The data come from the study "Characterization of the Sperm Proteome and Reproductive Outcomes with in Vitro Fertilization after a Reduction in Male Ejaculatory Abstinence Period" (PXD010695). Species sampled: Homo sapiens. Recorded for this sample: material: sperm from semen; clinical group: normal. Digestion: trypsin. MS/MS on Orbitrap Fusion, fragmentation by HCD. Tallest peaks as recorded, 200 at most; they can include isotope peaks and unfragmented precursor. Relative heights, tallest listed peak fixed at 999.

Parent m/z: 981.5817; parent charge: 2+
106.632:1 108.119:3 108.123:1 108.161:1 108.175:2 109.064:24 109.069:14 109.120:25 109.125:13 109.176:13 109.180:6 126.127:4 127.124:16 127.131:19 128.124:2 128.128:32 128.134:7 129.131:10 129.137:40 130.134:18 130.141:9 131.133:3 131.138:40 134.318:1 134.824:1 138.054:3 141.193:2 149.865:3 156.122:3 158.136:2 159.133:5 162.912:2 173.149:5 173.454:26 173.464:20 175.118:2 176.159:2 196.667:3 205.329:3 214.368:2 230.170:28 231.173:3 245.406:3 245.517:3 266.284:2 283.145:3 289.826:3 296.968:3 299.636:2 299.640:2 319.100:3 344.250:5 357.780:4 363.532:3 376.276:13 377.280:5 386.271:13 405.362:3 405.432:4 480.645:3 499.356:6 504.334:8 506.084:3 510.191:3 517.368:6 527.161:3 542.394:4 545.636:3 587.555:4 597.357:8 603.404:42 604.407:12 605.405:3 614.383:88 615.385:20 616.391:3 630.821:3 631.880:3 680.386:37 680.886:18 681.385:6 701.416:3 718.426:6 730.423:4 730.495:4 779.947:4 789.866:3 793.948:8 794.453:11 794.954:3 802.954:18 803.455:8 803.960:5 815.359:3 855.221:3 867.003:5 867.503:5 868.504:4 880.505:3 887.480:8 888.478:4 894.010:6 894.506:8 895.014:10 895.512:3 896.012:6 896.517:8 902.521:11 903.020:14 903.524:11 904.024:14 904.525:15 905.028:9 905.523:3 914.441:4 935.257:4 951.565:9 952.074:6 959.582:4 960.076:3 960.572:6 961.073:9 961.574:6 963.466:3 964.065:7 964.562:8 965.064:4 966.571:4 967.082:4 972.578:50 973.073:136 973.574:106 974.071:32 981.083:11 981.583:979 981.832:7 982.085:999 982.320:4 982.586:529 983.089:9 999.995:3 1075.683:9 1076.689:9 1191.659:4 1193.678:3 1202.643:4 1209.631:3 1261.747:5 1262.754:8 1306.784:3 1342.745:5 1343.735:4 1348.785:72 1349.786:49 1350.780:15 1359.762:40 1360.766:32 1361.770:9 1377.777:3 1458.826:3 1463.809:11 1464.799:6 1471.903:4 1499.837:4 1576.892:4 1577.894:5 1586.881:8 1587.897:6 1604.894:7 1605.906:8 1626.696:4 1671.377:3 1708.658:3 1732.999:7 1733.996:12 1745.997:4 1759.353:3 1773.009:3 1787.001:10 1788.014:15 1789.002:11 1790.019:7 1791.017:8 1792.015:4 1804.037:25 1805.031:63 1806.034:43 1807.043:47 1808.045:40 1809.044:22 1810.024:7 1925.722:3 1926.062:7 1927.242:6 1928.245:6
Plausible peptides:
  (+229.16)-RLN(+0.98)SGEK(+229.16)DVQK(+229.16), probability 99%
Mods: a TMT 6/10/11-plex tag on the N-terminus, deamidation on N3, a TMT 6/10/11-plex tag on K7 and a TMT 6/10/11-plex tag on K11; Monoisotopic mass: 1961.1514 Da; Precursor error: -1.3 ppm; Intensity explained: 79%; Backbone bonds with an ion: 9 of 10; Source protein: Semenogelin-2 (SEMG2, Q02383); Observed mass: 1961.149 Da; Order taken from the database: G5-E6
Ion assignments:
- y1+, 376.276
- y2+, 504.334
- y3+, 603.404
- y4+, 718.426
- y5+, 1075.683
- y7+, 1261.747
- y8+, 1348.785
- y9+, 1463.809
- y10+, 1576.892
- b1+, 386.271
- b2+, 499.356
- b3+, 614.383
- b4+, 701.416
- b6+, 887.480
- b8+, 1359.762
- b8++, 680.386
- b9+, 1458.826
- b10+, 1586.881
- b10++, 793.948
- y10-H2O++, 779.947
- b3-NH3+, 597.357
- b8-NH3+, 1342.745
- p-H2O++, 972.578
- p-NH3++, 973.073
- p++, 981.583
- tag ion, 230.170
- reporter ion, 126.127
- reporter ion, 127.124
- reporter ion, 127.131
- reporter ion, 128.124
- reporter ion, 128.128
- reporter ion, 128.134
- reporter ion, 129.131
- reporter ion, 129.137
- reporter ion, 130.134
- reporter ion, 130.141
- reporter ion, 131.133
- reporter ion, 131.138
- tag ion iso1, 231.173
- y1+ iso1, 377.280
- y3+ iso1, 604.407
- b3+ iso1, 615.385
- b3+ iso2, 616.391
- b8++ iso1, 680.886
- b8++ iso2, 681.385
- b10++ iso1, 794.453
- b10++ iso2, 794.954
- b6+ iso1, 888.478
- p-NH3++ iso1, 973.574
- p-NH3++ iso2, 974.071
- p++ iso1, 982.085
- p++ iso2, 982.586
- p++ iso3, 983.089
- y5+ iso1, 1076.689
- y8+ iso1, 1349.786
- y8+ iso2, 1350.780
- b8+ iso1, 1360.766
- b8+ iso2, 1361.770
- y10+ iso1, 1577.894
- b10+ iso1, 1587.897